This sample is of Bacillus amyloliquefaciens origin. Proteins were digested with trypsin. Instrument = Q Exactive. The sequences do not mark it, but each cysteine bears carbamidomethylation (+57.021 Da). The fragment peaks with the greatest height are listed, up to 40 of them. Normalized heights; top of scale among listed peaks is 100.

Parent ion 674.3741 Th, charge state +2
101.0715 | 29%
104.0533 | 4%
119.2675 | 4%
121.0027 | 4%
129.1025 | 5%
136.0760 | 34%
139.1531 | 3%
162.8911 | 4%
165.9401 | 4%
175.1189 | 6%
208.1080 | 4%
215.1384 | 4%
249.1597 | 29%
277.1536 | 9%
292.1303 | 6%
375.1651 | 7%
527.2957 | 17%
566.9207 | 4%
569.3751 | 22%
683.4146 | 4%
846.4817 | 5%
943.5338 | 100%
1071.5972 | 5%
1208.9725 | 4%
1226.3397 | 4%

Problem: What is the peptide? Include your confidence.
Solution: LYQPYNPAILR (prob. 99%)

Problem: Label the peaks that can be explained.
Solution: [(175.1189, "y1 +R"), (569.3751, "y5"), (683.4146, "y6 +N"), (846.4817, "y7 +Y"), (943.5338, "y8 +P"), (1071.5972, "y9 +Q"), (277.1536, "b2 +LY"), (249.1597, "a2"), (292.1303, "YQ internal"), (375.1651, "PYN internal"), (101.0715, "immonium Q"), (136.0760, "immonium Y")]